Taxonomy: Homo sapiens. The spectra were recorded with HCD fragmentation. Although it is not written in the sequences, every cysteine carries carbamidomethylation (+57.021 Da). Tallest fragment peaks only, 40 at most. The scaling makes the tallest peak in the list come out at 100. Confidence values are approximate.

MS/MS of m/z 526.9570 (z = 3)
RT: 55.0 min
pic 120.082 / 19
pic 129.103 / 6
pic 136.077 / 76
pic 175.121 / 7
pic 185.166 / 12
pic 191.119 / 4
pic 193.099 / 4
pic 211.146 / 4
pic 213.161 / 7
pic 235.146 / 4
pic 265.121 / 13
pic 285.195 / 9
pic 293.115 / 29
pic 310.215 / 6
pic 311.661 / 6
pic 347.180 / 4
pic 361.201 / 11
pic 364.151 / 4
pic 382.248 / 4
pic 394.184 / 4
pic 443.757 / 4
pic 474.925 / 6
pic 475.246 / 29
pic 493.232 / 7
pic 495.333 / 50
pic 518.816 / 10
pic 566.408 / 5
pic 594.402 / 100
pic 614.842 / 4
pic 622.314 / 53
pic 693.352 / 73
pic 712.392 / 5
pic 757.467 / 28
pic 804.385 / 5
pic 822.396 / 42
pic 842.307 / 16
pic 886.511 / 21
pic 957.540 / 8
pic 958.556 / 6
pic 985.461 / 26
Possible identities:
1) KGVPLVYEAFNWR | 99%
PTMs: none
Calculated mass: 1577.8354 Da
Mass error: +8.7 ppm
Share of listed intensity explained: 91%
Taxon: Homo sapiens
Measured neutral mass: 1577.849 Da
Stretches of unproven order: K1-V3
Peak annotations:
pic 120.082 / 19 F immonium
pic 129.103 / 6 n/a
pic 136.077 / 76 Y immonium
pic 175.121 / 7 y1
pic 185.166 / 12 internal-LV-28
pic 191.119 / 4 n/a
pic 193.099 / 4 n/a
pic 211.146 / 4 internal-PL
pic 213.161 / 7 internal-LV
pic 235.146 / 4 n/a
pic 265.121 / 13 internal-YE-28
pic 285.195 / 9 b3
pic 293.115 / 29 internal-YE
pic 310.215 / 6 internal-VPL
pic 311.661 / 6 y4^2+
pic 347.180 / 4 y5^2+
pic 361.201 / 11 y2
pic 364.151 / 4 internal-YEA
pic 382.248 / 4 b4
pic 394.184 / 4 n/a
pic 443.757 / 4 b8^2+
pic 474.925 / 6 n/a
pic 475.246 / 29 y3
pic 493.232 / 7 y7^2+
pic 495.333 / 50 b5
pic 518.816 / 10 n/a
pic 566.408 / 5 a6
pic 594.402 / 100 b6
pic 614.842 / 4 n/a
pic 622.314 / 53 y4
pic 693.352 / 73 y5
pic 712.392 / 5 n/a
pic 757.467 / 28 b7
pic 804.385 / 5 y6-18
pic 822.396 / 42 y6
pic 842.307 / 16 n/a
pic 886.511 / 21 b8
pic 957.540 / 8 b9
pic 958.556 / 6 n/a
pic 985.461 / 26 y7